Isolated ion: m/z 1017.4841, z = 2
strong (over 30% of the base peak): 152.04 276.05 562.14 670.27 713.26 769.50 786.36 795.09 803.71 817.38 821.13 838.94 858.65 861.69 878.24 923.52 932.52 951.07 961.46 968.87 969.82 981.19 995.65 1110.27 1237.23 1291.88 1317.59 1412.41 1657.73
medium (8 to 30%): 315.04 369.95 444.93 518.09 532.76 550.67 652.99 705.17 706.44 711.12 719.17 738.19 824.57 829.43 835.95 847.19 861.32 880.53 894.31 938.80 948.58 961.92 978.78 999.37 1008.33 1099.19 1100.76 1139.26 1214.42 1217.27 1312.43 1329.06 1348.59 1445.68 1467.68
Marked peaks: 670.27 is y6, 817.38 is y7, 932.52 is y8, 1317.59 is y12, 1445.68 is y13, 1657.73 is y15, 829.43 is y15^2, 276.05 is b2, 1008.33 is parent-18^2
Suggested sequence: M[Oxidation]QTPDQSQGIDFPLEGVR
Estimated confidence: 90%
Mods: oxidation on M1; Intensity explained: 22%; Bond coverage: 7 of 17; Taxon: Cupriavidus necator; Precursor neutral mass: 2032.954 Da; Residues the ladder does not order: M1-Q2, P4-D5, S7-I10, P13-R18

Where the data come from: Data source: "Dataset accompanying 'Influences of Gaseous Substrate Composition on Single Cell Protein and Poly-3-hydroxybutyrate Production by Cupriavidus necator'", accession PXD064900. The sample material stems from Cupriavidus necator H16. Conditions of this sample: strain: H16 (ATCC 17699); material: cell pellet; medium: defined minimal medium DSM 55 modified. The protease used was trypsin. Mass spectrometer used: Orbitrap Fusion Lumos. The fragment scans are low resolution (about ±0.5 m/z).